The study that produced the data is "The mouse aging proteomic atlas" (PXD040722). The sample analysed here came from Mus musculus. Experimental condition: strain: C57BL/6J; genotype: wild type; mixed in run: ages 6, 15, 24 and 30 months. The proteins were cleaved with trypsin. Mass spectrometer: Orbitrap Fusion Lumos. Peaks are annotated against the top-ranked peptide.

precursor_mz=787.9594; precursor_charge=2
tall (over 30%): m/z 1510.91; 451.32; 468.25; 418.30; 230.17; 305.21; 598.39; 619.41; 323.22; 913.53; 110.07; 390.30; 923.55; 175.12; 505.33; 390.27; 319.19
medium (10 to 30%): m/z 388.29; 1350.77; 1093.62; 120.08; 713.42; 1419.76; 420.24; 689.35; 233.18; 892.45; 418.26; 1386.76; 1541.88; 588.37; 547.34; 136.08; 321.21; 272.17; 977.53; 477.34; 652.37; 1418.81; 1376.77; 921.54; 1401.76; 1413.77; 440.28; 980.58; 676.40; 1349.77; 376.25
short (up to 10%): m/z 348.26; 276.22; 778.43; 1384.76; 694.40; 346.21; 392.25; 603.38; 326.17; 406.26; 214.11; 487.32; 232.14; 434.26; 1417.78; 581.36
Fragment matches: y1 = 451.32, y2 = 598.39, y3 = 713.42, y5 = 923.55, b1 = 418.30, b2 = 505.33, b3 = 652.37, b6 = 977.53, y2-NH3 = 581.36, y7-CH4SO = 1093.62, b2-H2O = 487.32, b3-CH4SO = 588.37, b6-CH4SO = 913.53, a1 = 390.30, a2 = 477.34, internal PLD = 326.17, Imm-F = 120.08, intact tag = 305.21
First choice: (tmtpro)-ISM(ox)PLDFK(tmtpro) 0.99
Modifications: a TMTpro tag on the N-terminus, oxidation on M3 and a TMTpro tag on K8
Molecular formula: C60[13C]14H121N11[15N]4O19S
Mass error: +0.5 ppm
Matched intensity: 38%
Protein's organism: Mus musculus
Stretches of unproven order: P4-L5